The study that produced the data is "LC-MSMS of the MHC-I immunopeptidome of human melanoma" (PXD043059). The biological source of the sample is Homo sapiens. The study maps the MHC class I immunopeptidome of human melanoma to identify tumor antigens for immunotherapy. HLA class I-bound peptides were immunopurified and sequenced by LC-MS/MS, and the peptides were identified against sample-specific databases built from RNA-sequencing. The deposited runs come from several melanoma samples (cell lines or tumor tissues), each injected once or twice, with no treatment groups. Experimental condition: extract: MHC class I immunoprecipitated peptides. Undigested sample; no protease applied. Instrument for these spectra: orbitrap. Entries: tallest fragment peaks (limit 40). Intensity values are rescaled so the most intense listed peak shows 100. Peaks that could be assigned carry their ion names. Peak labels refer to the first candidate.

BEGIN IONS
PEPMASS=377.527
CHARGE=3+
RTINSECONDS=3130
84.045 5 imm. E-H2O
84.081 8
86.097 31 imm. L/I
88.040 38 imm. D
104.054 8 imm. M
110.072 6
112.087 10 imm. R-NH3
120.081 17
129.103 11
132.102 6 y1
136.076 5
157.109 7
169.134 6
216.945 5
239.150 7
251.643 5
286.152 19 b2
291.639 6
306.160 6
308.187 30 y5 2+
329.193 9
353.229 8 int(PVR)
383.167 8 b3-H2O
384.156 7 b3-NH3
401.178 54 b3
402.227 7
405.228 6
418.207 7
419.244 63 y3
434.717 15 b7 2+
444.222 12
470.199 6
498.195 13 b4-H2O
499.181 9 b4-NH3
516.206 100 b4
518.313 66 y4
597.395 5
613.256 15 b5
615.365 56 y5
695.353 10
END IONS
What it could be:
1. REDDPVRML: 99%
Modifications: none
Elemental formula: C46H79N15O16S
Theoretical neutral mass: 1129.5550 Da
Matched intensity: 79%
Source protein: Inhibitor of Bruton tyrosine kinase (IBTK, Q9P2D0)
Species: Homo sapiens
Measured neutral mass: 1129.559 Da
Order taken from the database: R1-E2